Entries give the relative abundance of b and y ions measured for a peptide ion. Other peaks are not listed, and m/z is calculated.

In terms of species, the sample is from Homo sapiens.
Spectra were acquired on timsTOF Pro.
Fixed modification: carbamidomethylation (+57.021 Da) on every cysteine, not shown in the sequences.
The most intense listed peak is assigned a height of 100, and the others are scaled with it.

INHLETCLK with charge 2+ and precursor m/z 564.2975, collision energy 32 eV
• 365.193=92 b3
• 420.228=62 y3
• 478.277=78 b4
• 521.275=51 y4
• 607.320=24 b5
• 650.318=47 y5
• 708.367=52 b6
• 763.402=100 y6
• 868.398=41 b7
• 900.461=42 y7
• 1014.504=47 y8

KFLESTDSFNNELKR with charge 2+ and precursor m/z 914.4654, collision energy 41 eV
• 276.171=62 b2
• 303.214=23 y2
• 389.255=65 b3
• 416.298=58 y3
• 518.297=38 b4
• 545.341=55 y4
• 605.329=31 b5
• 659.383=9 y5
• 706.377=56 b6
• 773.426=100 y6
• 821.404=10 b7
• 908.436=42 b8
• 920.495=33 y7
• 1007.527=57 y8
• 1055.504=29 b9
• 1122.554=21 y9
• 1223.601=31 y10
• 1310.634=19 y11
• 1412.633=33 b12
• 1439.676=44 y12
• 1699.829=24 y14

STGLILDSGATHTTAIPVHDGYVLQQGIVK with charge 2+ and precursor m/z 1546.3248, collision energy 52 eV
• 416.287=75 y4
• 472.277=85 b5
• 544.345=98 y5
• 672.404=100 y6
• 884.556=85 y8
• 1016.526=55 b11
• 1047.620=42 y9
• 1104.641=38 y10
• 1153.585=51 b12
• 1539.801=21 b16
• 1552.848=47 y14

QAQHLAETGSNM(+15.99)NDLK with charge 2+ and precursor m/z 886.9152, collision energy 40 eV
• 260.197=74 y2
• 328.162=24 b3
• 465.220=74 b4
• 489.267=41 y4
• 578.305=100 b5
• 649.342=28 b6
• 750.345=82 y6
• 778.384=44 b7
• 879.432=51 b8
• 995.446=27 y9
• 1124.489=45 y10
• 1195.526=33 y11

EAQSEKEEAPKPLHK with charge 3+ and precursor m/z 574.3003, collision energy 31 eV
• 284.172=38 y2
• 360.232=63 y6++
• 395.750=31 y7++
• 397.256=81 y3
• 416.178=44 b4
• 460.272=76 y8++
• 494.309=100 y4
• 524.793=48 y9++
• 614.296=8 b11++
• 622.404=72 y5
• 653.362=38 y11++
• 673.315=55 b6
• 696.878=26 y12++
• 719.365=54 b13++
• 719.456=21 y6
• 760.907=26 y13++
• 787.894=46 b14++
• 790.493=36 y7
• 796.426=48 y14++
• 802.358=63 b7
• 919.536=61 y8
• 931.400=43 b8
• 1048.579=52 y9

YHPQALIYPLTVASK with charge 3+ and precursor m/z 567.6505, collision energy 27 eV
• 301.130=25 b2
• 305.182=35 y3
• 355.685=46 b6++
• 358.221=55 y7++
• 404.250=43 y4
• 439.753=38 y8++
• 505.298=24 y5
• 597.278=36 b5
• 618.382=58 y6
• 710.362=40 b6
• 715.435=100 y7
• 823.446=52 b7
• 878.498=30 y8
• 986.509=17 b8
• 991.582=37 y9

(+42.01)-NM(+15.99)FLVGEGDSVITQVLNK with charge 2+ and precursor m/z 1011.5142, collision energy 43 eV
• 261.156=41 y2
• 304.096=54 b2
• 374.240=55 y3
• 451.165=100 b3
• 473.308=54 y4
• 564.249=74 b4
• 601.367=28 y5
• 663.317=65 b5
• 702.414=46 y6
• 720.339=27 b6
• 815.499=38 y7
• 849.381=34 b7
• 906.403=4 b8
• 914.567=26 y8
• 1001.599=10 y9
• 1021.430=11 b9
• 1116.626=4 y10
• 1173.647=41 y11
• 1207.530=4 b11
• 1302.690=10 y12
• 1320.614=26 b12
• 1359.711=22 y13
• 1458.780=5 y14
• 1571.864=4 y15